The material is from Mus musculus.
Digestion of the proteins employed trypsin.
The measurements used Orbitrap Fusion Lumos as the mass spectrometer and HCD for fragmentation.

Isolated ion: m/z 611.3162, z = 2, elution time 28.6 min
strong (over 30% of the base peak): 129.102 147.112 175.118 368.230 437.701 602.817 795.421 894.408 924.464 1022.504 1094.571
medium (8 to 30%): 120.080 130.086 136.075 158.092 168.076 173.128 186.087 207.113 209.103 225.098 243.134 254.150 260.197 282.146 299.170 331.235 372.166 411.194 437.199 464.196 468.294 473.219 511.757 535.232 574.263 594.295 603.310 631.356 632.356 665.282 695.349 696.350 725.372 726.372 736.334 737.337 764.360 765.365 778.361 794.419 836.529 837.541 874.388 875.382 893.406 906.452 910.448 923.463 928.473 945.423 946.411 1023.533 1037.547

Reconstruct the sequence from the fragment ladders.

Precursor: m/z 611.3162; charge: 2+; neutral mass: 1220.618 Da.

Reading from the C-terminal end, the y series starts at water plus a proton (19.018):
y1 147.112: +128.094 = K
y2 260.197: +113.085 = L/I
y3 331.235: +71.038 = A
y4 468.294: +137.059 = H
y5 631.356: +163.062 = Y
y6 794.419: +163.063 = Y
y7 923.463: +129.044 = E
From the final y ion to the full peptide (MH+): 298.16 = an unassigned stretch

b ladder, read from the N-terminal end, beginning with a proton (1.007):
b2 186.087: +185.080 = a gap that may be A + N, or G + Q (this step gives no order)
b3 299.170: +113.083 = L/I

Reading, N- to C-terminus: {185.080}LEYYHALK (unresolved stretches are given as masses). L = Leu or Ile.

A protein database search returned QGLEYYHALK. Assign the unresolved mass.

185.080 Da is QG, whose residues add up to 185.080.
The whole peptide comes to 1220.619 Da, against 1220.618 measured.

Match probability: 99%
Matched peaks: y1-H2O = 129.102 | y1-NH3 = 130.086 | Imm-Y = 136.075 | y1 = 147.112 | a2 = 158.092 | b2-H2O = 168.076 | b2 = 186.087 | y2 = 260.197 | b3-NH3 = 282.146 | b3 = 299.170 | y3 = 331.235 | int(YHA) = 372.166 | b7-H2O²⁺ = 437.199 | int(YYH) = 464.196 | y4 = 468.294 | int(YYHA) = 535.232 | y5 = 631.356 | b6-H2O = 736.334 | y6 = 794.419 | y7 = 923.463